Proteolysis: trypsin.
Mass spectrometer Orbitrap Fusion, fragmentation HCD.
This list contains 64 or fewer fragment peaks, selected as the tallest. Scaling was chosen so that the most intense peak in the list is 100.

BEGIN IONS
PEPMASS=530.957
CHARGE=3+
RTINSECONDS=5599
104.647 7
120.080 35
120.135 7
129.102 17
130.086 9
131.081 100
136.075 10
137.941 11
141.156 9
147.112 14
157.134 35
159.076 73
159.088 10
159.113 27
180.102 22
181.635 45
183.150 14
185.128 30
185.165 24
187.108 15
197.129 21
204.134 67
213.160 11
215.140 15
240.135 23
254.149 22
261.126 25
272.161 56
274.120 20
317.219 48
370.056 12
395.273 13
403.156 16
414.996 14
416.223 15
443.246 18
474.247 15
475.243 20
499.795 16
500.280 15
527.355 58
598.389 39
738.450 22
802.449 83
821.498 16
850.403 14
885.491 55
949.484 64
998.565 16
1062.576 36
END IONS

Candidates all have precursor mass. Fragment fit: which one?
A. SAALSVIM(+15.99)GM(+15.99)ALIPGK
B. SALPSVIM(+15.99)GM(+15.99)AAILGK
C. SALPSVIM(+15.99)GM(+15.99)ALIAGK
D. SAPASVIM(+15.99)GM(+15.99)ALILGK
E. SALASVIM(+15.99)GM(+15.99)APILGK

(E)

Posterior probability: 0.99
Fragment annotation: 129.10 = y1-H2O+ | 130.09 = y1-NH3+ | 131.08 = a2+ | 147.11 = y1+ | 157.13 = int AL-CO | 159.08 = b2+ | 159.11 = y3++ | 185.13 = int AL | 185.17 = int VI-CO | 187.11 = y2-NH3+ | 204.13 = y2+ | 213.16 = int VI | 254.15 = b3-H2O+ | 261.13 = int IM(+15.99) | 272.16 = b3+ | 317.22 = y3+ | 443.25 = y9-CH4SO++ | 475.24 = y9++ | 527.36 = y5+ | 598.39 = y6+ | 738.45 = y8-CH4SO+ | 802.45 = y8+ | 885.49 = y9-CH4SO+ | 949.48 = y9+ | 998.57 = y10-CH4SO+ | 1062.58 = y10+